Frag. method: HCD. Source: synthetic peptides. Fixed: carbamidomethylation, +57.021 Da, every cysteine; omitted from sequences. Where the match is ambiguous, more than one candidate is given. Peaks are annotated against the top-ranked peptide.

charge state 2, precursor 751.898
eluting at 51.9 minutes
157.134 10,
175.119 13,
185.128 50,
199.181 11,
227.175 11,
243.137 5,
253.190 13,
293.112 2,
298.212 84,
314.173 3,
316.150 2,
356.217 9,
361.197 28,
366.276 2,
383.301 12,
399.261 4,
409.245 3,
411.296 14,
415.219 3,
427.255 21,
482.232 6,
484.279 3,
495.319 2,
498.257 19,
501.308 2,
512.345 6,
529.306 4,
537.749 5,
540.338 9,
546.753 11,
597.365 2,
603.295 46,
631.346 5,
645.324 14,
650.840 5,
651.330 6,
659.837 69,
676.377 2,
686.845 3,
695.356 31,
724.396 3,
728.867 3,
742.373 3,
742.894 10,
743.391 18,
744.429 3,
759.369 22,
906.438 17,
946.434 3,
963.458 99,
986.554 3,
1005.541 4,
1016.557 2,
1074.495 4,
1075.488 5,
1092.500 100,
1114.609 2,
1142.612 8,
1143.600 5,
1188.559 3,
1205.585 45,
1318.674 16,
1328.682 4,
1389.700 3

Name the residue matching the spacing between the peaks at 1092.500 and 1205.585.
The gap amounts to 113.085; the matching residue is leucine or isoleucine (L/I) at residue mass 113.084.

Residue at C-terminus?
Arginine, i.e. R.

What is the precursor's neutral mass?
1501.781 Da, which is the difference m/z − 1.00728 multiplied by 2.

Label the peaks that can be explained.
y1 at 175.12, y2 at 361.20, y3 at 498.26, y4 at 645.32, y5 at 759.37, y6 at 906.44, y7 at 963.46, y7 2+ at 482.23, y8 at 1092.50, y8 2+ at 546.75, y9 at 1205.59, y9 2+ at 603.30, y10 at 1318.67, y10 2+ at 659.84, y11 at 1389.70, y11 2+ at 695.36, b2 at 185.13, b3 at 298.21, b4 at 411.30, b5 at 540.34, b6 at 597.37, b7 at 744.43, b9 at 1005.54, b11 at 1328.68, y7-NH3 at 946.43, y8-H2O at 1074.50, y8-H2O 2+ at 537.75, y9-NH3 at 1188.56, y10-NH3 2+ at 651.33, y11-NH3 2+ at 686.85, a2 at 157.13, a4 at 383.30, a5 at 512.35, parent-H2O 2+ at 742.89, parent-NH3 2+ at 743.39, internal LL-CO at 199.18, internal LL at 227.18, internal LLE at 356.22, internal ALLE at 427.26

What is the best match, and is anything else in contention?
IALLEGFNFHWR
Confidence in the match: very high

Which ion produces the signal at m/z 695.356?
Peak at m/z 695.356, assigned y11 2+: the last 11 residues (ALLEGFNFHWR), charge 2+.

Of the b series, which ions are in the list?
b2, b3, b4, b5, b6, b7, b9 and b11.

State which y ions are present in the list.
y1, y2, y3, y4, y5, y6, y7, y8, y9, y10 and y11.